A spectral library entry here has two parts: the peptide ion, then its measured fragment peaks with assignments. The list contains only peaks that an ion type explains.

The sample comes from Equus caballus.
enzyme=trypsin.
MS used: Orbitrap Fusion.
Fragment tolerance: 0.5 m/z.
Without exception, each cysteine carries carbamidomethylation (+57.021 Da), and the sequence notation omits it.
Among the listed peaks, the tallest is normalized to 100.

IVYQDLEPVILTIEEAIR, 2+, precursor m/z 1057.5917
579.1	5	y10^2+
601.3	5	b5-18
617.3	8	y5
619.3	12	b5
730.5	13	y6
732.5	8	b6
733.5	5	b6 isotope
748.3	10	y13^2+
831.5	15	y7
832.4	4	y7 isotope
833.5	6	a7
843.5	4	b7-18
844.4	5	b7-17
861.4	29	b7
862.4	7	b7 isotope
870.0	7	y15^2+
927.5	5	y8-17
944.6	19	y8
945.6	5	y8 isotope
951.7	19	y16^2+
1170.7	11	b10
1253.7	100	y11
1254.7	41	y11 isotope
1283.7	8	b11
1382.8	31	y12
1383.7	12	y12 isotope
1495.9	8	y13
1610.9	4	y14
ID confidence: secure